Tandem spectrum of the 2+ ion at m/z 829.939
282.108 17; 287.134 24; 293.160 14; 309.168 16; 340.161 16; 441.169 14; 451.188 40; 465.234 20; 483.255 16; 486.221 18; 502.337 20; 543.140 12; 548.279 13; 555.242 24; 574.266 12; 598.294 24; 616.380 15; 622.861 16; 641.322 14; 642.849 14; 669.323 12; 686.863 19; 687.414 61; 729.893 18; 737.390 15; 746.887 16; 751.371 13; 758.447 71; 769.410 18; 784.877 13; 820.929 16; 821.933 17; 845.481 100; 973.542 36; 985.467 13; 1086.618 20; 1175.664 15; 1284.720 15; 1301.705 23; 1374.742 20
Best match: NATAGASLQSAANITLR
How sure: 99%
Mods: none | Theoretical neutral mass: 1657.8747 Da | Explained intensity: 54% | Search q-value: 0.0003 | Order not fixed by the main ion series: N1-A2, A6-S7, I14-R17
Assigned peaks:
b(3): 287.134
b(4)-18: 340.161
y(4): 502.337
b(7)-18: 555.242
y(5): 616.380
y(12)^2+: 622.861
y(13)-17^2+: 642.849
b(8)-17: 669.323
y(6): 687.414
y(15)^2+: 737.390
y(7): 758.447
precursor-18^2+: 820.929
y(8): 845.481
y(9): 973.542
y(10): 1086.618
y(13): 1301.705

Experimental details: Enzymatic digestion was performed using trypsin.